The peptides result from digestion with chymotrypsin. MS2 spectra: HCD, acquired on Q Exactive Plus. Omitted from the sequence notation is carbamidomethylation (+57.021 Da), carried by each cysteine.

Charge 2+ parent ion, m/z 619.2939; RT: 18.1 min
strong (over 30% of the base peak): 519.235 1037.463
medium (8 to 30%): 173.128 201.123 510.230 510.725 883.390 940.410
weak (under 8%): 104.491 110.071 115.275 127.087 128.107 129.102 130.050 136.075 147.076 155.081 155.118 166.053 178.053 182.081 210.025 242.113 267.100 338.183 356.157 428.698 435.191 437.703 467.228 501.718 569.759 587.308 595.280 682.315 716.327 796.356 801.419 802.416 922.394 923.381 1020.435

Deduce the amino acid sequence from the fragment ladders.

In neutral form, the 2+ precursor at m/z 619.2939 has a mass of 1236.573 Da.

y series (read from the C-terminus; start 19.018, water plus a proton):
y1 182.081: +163.063 = Y
y2 338.183: +156.102 = R
y3 467.228: +129.045 = E
y4 595.280: +128.052 = Q
y5 682.315: +87.035 = S
y6 796.356: +114.041 = N
y7 883.390: +87.034 = S
y8 940.410: +57.020 = G
y9 1037.463: +97.053 = P
End of the y ladder to MH+: 200.12 = possibly L/I + S, or T + V

So far the sequence reads <200.12>PGSNSQERY, with masses in place of the unread parts.

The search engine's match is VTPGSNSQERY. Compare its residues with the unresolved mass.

VT weighs 200.116, for the gap of 200.12.
Whole peptide: calculated 1236.573 Da, measured 1236.573.

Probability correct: 99%
Explained peaks: y1 = 182.081; y2 = 338.183; y3 = 467.228; y4 = 595.280; y5 = 682.315; y6 = 796.356; y7 = 883.390; y8 = 940.410; y9 = 1037.463; y9++ = 519.235; y10++ = 569.759; b2 = 201.123; y8-H2O = 922.394; y8-NH3 = 923.381; y9-NH3 = 1020.435; y9-H2O++ = 510.230; y9-NH3++ = 510.725; a2 = 173.128; internal PG-CO = 127.087; internal PG = 155.081; internal PGS = 242.113; internal PGSN = 356.157; Imm-Y = 136.075